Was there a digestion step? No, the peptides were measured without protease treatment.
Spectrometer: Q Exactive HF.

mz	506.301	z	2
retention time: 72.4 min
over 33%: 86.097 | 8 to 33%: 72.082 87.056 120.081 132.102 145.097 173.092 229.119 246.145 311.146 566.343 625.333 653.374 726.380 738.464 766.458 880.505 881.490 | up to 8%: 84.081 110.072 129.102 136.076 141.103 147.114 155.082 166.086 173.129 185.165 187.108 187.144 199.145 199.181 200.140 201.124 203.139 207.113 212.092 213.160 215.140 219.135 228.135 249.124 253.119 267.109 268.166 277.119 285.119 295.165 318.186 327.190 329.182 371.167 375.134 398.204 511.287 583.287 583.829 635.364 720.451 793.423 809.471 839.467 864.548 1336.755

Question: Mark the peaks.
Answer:
m/z 132.10: y1+
m/z 246.15: y2+
m/z 566.34: b5+
m/z 653.37: b6+
m/z 327.19: b6++
m/z 766.46: b7+
m/z 880.51: b8+
m/z 228.14: y2-H2O+
m/z 229.12: y2-NH3+
m/z 635.36: b6-H2O+
m/z 318.19: b6-H2O++
m/z 141.10: a2+
m/z 738.46: a7+
m/z 329.18: internal-LQS
m/z 86.10: imm. L/I
m/z 87.06: imm. N

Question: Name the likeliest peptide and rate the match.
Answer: {"APRLQSLNL": "99%"}

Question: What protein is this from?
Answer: Leucine-rich repeat-containing protein 47 (LRRC47, Q8N1G4), residues 152 to 160.

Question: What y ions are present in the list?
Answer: y1 and y2.

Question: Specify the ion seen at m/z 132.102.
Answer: The ion y1+ accounts for m/z 132.102: the last residue (L), charge 1+.

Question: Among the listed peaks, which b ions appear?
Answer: b5, b6, b7 and b8.